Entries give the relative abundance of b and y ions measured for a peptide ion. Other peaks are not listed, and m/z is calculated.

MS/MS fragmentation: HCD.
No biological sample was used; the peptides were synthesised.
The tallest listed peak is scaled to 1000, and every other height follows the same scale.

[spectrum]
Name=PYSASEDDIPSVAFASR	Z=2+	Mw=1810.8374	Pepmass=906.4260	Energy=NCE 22
* 175.119 -> 43 [y1+],
* 261.123 -> 149 [b2+],
* 262.151 -> 32 [y2+],
* 333.188 -> 70 [y3+],
* 348.155 -> 104 [b3+],
* 419.193 -> 113 [b4+],
* 480.257 -> 100 [y4+],
* 506.225 -> 71 [b5+],
* 551.294 -> 147 [y5+],
* 635.267 -> 91 [b6+],
* 737.394 -> 39 [y7+],
* 750.294 -> 99 [b7+],
* 776.368 -> 51 [y15++],
* 834.447 -> 1000 [y8+],
* 857.900 -> 56 [y16++],
* 865.321 -> 196 [b8+],
* 947.531 -> 141 [y9+],
* 978.405 -> 380 [b9+],
* 1062.558 -> 118 [y10+],
* 1177.585 -> 154 [y11+],
* 1261.558 -> 43 [b12+],
* 1306.627 -> 91 [y12+],
* 1332.595 -> 48 [b13+],
* 1393.659 -> 137 [y13+],
* 1464.697 -> 57 [y14+],
* 1551.729 -> 171 [y15+]

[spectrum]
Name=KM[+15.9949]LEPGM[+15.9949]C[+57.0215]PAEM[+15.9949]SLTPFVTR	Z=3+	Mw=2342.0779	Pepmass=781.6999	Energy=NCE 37
* 175.119 -> 221 [y1+],
* 195.114 -> 83 [b3++],
* 276.138 -> 57 [b2+],
* 276.167 -> 164 [y2+],
* 310.182 -> 73 [y5++],
* 336.673 -> 24 [b6++],
* 360.706 -> 12 [y6++],
* 375.235 -> 125 [y3+],
* 389.222 -> 48 [b3+],
* 410.191 -> 70 [b7++],
* 417.248 -> 18 [y7++],
* 490.206 -> 22 [b8++],
* 518.264 -> 338 [b4+],
* 522.303 -> 131 [y4+],
* 574.251 -> 16 [b10++],
* 619.356 -> 1000 [y5+],
* 672.339 -> 200 [b6+],
* 682.848 -> 38 [y12++],
* 720.404 -> 500 [y6+],
* 819.374 -> 117 [b7+],
* 833.488 -> 235 [y7+],
* 836.381 -> 20 [y14++],
* 920.520 -> 457 [y8+],
* 979.405 -> 119 [b8+],
* 1067.555 -> 75 [y9+],
* 1147.495 -> 13 [b10+],
* 1196.598 -> 45 [y10+],
* 1267.635 -> 26 [y11+],
* 1364.688 -> 34 [y12+]

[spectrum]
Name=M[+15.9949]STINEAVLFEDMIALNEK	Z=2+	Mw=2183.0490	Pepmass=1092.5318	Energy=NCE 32
* 147.113 -> 101 [y1+],
* 235.075 -> 891 [b2+],
* 276.155 -> 100 [y2+],
* 336.122 -> 341 [b3+],
* 390.198 -> 619 [y3+],
* 449.206 -> 117 [b4+],
* 503.282 -> 523 [y4+],
* 563.249 -> 134 [b5+],
* 574.320 -> 1000 [y5+],
* 687.404 -> 230 [y6+],
* 692.292 -> 289 [b6+],
* 763.329 -> 189 [b7+],
* 818.444 -> 214 [y7+],
* 862.398 -> 187 [b8+],
* 933.471 -> 297 [y8+],
* 975.482 -> 102 [b9+],
* 975.498 -> 102 [y17++],
* 1062.514 -> 463 [y9+],
* 1209.582 -> 860 [y10+],
* 1322.666 -> 949 [y11+],
* 1421.734 -> 389 [y12+],
* 1492.772 -> 266 [y13+],
* 1621.814 -> 37 [y14+],
* 1735.857 -> 87 [y15+]

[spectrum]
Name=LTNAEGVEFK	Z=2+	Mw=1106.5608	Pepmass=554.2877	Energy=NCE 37
* 147.113 -> 315 [y1+],
* 215.139 -> 463 [b2+],
* 294.181 -> 972 [y2+],
* 329.182 -> 192 [b3+],
* 400.219 -> 48 [b4+],
* 423.224 -> 512 [y3+],
* 447.222 -> 11 [y8++],
* 522.292 -> 145 [y4+],
* 529.262 -> 11 [b5+],
* 579.314 -> 1000 [y5+],
* 708.356 -> 561 [y6+],
* 779.393 -> 588 [y7+],
* 893.436 -> 669 [y8+],
* 994.484 -> 334 [y9+]

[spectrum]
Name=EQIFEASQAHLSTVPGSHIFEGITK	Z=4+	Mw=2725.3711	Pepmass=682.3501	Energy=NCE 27
* 147.113 -> 73 [y1+],
* 248.160 -> 42 [y2+],
* 258.108 -> 362 [b2+],
* 371.193 -> 71 [b3+],
* 418.266 -> 21 [y4+],
* 472.764 -> 72 [y8++],
* 516.280 -> 22 [y9++],
* 593.317 -> 542 [y11++],
* 670.353 -> 216 [y19+++],
* 678.341 -> 94 [b19+++],
* 694.032 -> 553 [y20+++],
* 694.377 -> 1000 [y6+],
* 736.891 -> 60 [y14++],
* 737.046 -> 603 [y21+++],
* 786.069 -> 995 [y22+++],
* 789.385 -> 32 [b22+++],
* 793.433 -> 41 [y15++],
* 807.461 -> 87 [y7+],
* 823.764 -> 445 [y23+++],
* 861.962 -> 37 [y16++],
* 897.481 -> 36 [y17++],
* 1040.545 -> 40 [y20++],
* 1185.626 -> 186 [y11+]

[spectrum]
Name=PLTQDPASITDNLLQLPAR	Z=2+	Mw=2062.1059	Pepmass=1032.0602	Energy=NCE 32
* 175.119 -> 99 [y1+],
* 211.144 -> 360 [b2+],
* 246.156 -> 29 [y2+],
* 312.192 -> 263 [b3+],
* 343.209 -> 534 [y3+],
* 440.250 -> 154 [b4+],
* 456.293 -> 255 [y4+],
* 555.277 -> 750 [b5+],
* 584.352 -> 160 [y5+],
* 697.436 -> 145 [y6+],
* 723.367 -> 61 [b7+],
* 754.925 -> 49 [y14++],
* 810.399 -> 44 [b8+],
* 810.520 -> 55 [y7+],
* 923.483 -> 43 [b9+],
* 924.562 -> 312 [y8+],
* 1039.589 -> 152 [y9+],
* 1140.637 -> 398 [y10+],
* 1253.721 -> 165 [y11+],
* 1340.753 -> 261 [y12+],
* 1411.790 -> 122 [y13+],
* 1508.843 -> 1000 [y14+],
* 1607.828 -> 37 [b15+],
* 1623.870 -> 187 [y15+],
* 1751.929 -> 35 [y16+],
* 1852.976 -> 35 [y17+]

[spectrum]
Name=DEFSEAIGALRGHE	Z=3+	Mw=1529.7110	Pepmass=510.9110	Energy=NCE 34
* 148.060 -> 95 [y1+],
* 245.077 -> 1000 [b2+],
* 285.119 -> 34 [y2+],
* 306.167 -> 4 [y5++],
* 341.685 -> 21 [y6++],
* 342.141 -> 60 [y3+],
* 370.196 -> 208 [y7++],
* 392.145 -> 68 [b3+],
* 426.738 -> 277 [y8++],
* 462.257 -> 375 [y9++],
* 479.177 -> 14 [b4+],
* 498.242 -> 60 [y4+],
* 526.778 -> 247 [y10++],
* 570.294 -> 628 [y11++],
* 611.326 -> 114 [y5+],
* 643.828 -> 388 [y12++],
* 679.257 -> 4 [b6+],
* 682.363 -> 106 [y6+],
* 708.349 -> 4 [y13++],
* 739.385 -> 885 [y7+],
* 852.469 -> 225 [y8+],
* 923.506 -> 146 [y9+],
* 1052.548 -> 31 [y10+],
* 1139.580 -> 15 [y11+]

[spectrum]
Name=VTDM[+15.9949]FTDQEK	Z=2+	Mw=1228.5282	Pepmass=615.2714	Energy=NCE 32
* 147.113 -> 254 [y1+],
* 201.123 -> 483 [b2+],
* 276.155 -> 192 [y2+],
* 316.150 -> 214 [b3+],
* 404.214 -> 264 [y3+],
* 457.700 -> 143 [y7++],
* 463.186 -> 94 [b4+],
* 515.213 -> 93 [y8++],
* 519.241 -> 415 [y4+],
* 565.737 -> 143 [y9++],
* 620.289 -> 729 [y5+],
* 767.357 -> 1000 [y6+],
* 826.329 -> 25 [b7+],
* 914.392 -> 417 [y7+],
* 1029.419 -> 746 [y8+],
* 1130.467 -> 373 [y9+]

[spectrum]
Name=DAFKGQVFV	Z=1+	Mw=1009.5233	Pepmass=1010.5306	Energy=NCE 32
* 187.071 -> 173 [b2+],
* 265.155 -> 89 [y2+],
* 334.140 -> 355 [b3+],
* 364.223 -> 27 [y3+],
* 462.235 -> 175 [b4+],
* 519.256 -> 460 [b5+],
* 549.303 -> 14 [y5+],
* 647.315 -> 1000 [b6+],
* 677.398 -> 438 [y6+],
* 746.383 -> 728 [b7+],
* 824.466 -> 133 [y7+],
* 893.452 -> 240 [b8+],
* 895.504 -> 63 [y8+]

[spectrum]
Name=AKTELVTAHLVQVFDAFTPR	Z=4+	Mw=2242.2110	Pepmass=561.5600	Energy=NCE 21
* 175.119 -> 7 [y1+],
* 187.113 -> 13 [y3++],
* 200.139 -> 17 [b2+],
* 260.648 -> 67 [y4++],
* 272.172 -> 80 [y2+],
* 296.166 -> 53 [y5++],
* 321.695 -> 8 [b6++],
* 353.680 -> 31 [y6++],
* 373.219 -> 258 [y3+],
* 427.214 -> 92 [y7++],
* 431.250 -> 100 [b12+++],
* 464.273 -> 46 [b13+++],
* 476.267 -> 10 [b9++],
* 513.296 -> 38 [b14+++],
* 520.288 -> 396 [y4+],
* 532.809 -> 16 [b10++],
* 543.314 -> 31 [b5+],
* 551.638 -> 37 [b15+++],
* 575.317 -> 18 [b16+++],
* 582.343 -> 113 [b11++],
* 591.325 -> 234 [y5+],
* 642.382 -> 15 [b6+],
* 646.372 -> 629 [b12++],
* 658.023 -> 11 [b18+++],
* 695.906 -> 1000 [b13++],
* 706.352 -> 492 [y6+],
* 769.440 -> 69 [b14++],
* 826.954 -> 255 [b15++],
* 853.420 -> 64 [y7+],
* 862.473 -> 130 [b16++],
* 936.007 -> 10 [b17++],
* 952.489 -> 7 [y8+],
* 1163.678 -> 11 [b11+]

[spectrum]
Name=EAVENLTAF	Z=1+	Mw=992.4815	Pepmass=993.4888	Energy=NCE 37
* 166.086 -> 118 [y1+],
* 201.087 -> 1000 [b2+],
* 237.123 -> 85 [y2+],
* 300.155 -> 440 [b3+],
* 429.198 -> 173 [b4+],
* 656.325 -> 72 [b6+]

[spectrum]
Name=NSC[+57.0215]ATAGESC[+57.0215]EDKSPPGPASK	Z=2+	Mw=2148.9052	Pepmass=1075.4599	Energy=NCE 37
* 202.082 -> 62 [b2+],
* 234.145 -> 64 [y2+],
* 362.113 -> 168 [b3+],
* 402.235 -> 110 [y4+],
* 459.256 -> 136 [y5+],
* 556.309 -> 198 [y6+],
* 653.362 -> 1000 [y7+],
* 740.394 -> 133 [y8+],
* 868.489 -> 87 [y9+],
* 1545.685 -> 69 [y15+]